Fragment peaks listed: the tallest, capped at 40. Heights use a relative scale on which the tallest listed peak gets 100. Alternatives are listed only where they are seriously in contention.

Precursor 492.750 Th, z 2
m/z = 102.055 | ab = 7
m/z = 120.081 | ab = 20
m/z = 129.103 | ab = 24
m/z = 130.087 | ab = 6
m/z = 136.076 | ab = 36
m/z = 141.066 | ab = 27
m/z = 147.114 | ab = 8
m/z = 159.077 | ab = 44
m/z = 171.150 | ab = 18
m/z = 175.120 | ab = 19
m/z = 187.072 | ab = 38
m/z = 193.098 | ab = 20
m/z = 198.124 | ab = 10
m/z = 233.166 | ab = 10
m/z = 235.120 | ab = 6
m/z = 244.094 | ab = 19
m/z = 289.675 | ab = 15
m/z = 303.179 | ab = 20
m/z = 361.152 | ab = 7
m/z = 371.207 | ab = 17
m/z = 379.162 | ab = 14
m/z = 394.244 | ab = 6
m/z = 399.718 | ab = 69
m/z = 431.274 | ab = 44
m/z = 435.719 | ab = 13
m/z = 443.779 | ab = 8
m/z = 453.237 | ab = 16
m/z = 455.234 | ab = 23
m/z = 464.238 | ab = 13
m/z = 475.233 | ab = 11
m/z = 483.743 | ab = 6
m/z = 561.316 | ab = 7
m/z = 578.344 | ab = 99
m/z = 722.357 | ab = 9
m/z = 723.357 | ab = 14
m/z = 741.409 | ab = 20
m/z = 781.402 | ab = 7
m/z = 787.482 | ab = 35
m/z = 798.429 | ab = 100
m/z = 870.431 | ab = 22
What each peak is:
y1	175.12
y2	303.18
y3	431.27
y4	578.34
y4^2	289.68
y5	741.41
y5^2	371.21
y6	798.43
y6^2	399.72
y7^2	464.24
b2	187.07
b3	244.09
y4-17	561.32
y6-17	781.40
y7-18^2	455.23
a2	159.08
precursor-18^2	483.74
imm(E)	102.06
imm(F)	120.08
imm(Y)	136.08
Best candidate: GEGYFKQR
Probability correct: 99%
Calculated mass: 983.4825 Da
Matched intensity: 68%
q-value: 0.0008
Source protein: Nitrite/Sulfite reductase ferredoxin-like half domain-containing protein (SAMN02745219_00171, A0A1M6AK02)

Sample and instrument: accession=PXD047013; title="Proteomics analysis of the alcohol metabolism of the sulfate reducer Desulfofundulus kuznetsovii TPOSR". The sample originates from Desulfofundulus sp. TPOSR. The sample: strain: TPOSR (DSM 110707); genome: GCF_011393055.1; material: cells; treatment: lactate (20 mM) as electron donor; time: mid-exponential phase. enzyme=trypsin. Mass spectrometer: Orbitrap Exploris 480. Fragmentation method: HCD.